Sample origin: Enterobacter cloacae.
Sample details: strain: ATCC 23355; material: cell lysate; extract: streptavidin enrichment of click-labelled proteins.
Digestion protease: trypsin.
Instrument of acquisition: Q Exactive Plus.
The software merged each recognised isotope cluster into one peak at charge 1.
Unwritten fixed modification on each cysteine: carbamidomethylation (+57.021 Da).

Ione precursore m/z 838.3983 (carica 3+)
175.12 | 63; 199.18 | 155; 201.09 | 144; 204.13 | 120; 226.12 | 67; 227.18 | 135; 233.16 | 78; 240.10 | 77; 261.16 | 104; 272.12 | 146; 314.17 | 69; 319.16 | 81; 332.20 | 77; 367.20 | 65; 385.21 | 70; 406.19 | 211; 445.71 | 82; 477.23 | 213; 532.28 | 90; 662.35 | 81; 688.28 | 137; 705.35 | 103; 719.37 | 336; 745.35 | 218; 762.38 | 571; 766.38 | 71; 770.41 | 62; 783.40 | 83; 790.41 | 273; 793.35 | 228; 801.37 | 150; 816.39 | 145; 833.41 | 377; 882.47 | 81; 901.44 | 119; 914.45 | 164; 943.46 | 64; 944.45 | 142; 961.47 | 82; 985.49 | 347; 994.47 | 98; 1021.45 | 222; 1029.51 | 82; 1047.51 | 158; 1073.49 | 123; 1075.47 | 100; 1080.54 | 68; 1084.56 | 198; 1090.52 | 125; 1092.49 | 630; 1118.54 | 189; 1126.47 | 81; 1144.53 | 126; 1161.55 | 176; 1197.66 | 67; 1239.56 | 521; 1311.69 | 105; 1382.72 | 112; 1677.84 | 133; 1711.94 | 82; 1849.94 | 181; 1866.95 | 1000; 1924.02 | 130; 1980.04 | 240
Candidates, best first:
#1 LLYECNPMAFLAEQAGGK[Carbamyl]ASDGK | 90%
PTMs: carbamylation on K18; Error: +0.2 ppm; Explained intensity: 49%; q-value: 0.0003; Residues whose order the peaks leave open: Y3-N6, P7-M8, G17-K18, G22-K23
What each peak is: 204.13 y2; 319.16 y3; 406.19 y4; 477.23 y5; 705.35 y7; 762.38 y8; 833.41 y9; 961.47 y10; 1090.52 y11; 1161.55 y12; 227.18 b2; 793.35 b6; 1021.45 b8; 1092.49 b9; 1239.56 b10; 745.35 y8-NH3; 816.39 y9-NH3; 943.46 y10-H2O; 944.45 y10-NH3; 1073.49 y11-NH3; 1144.53 y12-NH3; 1075.47 b9-NH3; 199.18 a2; 201.09 int(AE); 233.16 int(FL-CO); 261.16 int(FL); 314.17 int(LAE); 332.20 int(AFL)